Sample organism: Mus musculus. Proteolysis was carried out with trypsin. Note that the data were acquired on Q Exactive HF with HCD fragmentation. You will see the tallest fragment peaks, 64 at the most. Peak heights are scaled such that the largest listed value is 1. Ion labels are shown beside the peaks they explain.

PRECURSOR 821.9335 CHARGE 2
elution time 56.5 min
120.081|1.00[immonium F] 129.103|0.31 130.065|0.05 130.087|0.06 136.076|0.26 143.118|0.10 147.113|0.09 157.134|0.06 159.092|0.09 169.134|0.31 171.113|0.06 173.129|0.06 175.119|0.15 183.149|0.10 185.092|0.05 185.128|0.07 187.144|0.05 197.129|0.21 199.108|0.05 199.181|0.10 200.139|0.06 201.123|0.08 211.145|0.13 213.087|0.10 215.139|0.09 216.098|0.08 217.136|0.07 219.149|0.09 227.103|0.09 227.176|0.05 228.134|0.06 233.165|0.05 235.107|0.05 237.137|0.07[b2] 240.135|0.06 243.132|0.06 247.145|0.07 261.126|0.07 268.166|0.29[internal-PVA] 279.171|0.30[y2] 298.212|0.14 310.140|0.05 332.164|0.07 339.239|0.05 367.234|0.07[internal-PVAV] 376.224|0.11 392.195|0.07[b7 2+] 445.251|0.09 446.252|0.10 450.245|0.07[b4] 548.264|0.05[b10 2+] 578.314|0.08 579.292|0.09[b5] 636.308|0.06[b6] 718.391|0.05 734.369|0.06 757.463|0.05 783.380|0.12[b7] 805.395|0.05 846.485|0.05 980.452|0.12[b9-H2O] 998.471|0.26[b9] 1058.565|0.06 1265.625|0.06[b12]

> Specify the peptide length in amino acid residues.
The peptide is 15 residues long.

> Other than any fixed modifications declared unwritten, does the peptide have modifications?
Nope.

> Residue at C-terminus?
Residue: leucine or isoleucine (L/I).

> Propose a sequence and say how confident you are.
- HVNVEGFSQPVAVFL (confident, 99%)

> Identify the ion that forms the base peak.
For m/z 120.081, the assignment is immonium F: the immonium ion of phenylalanine.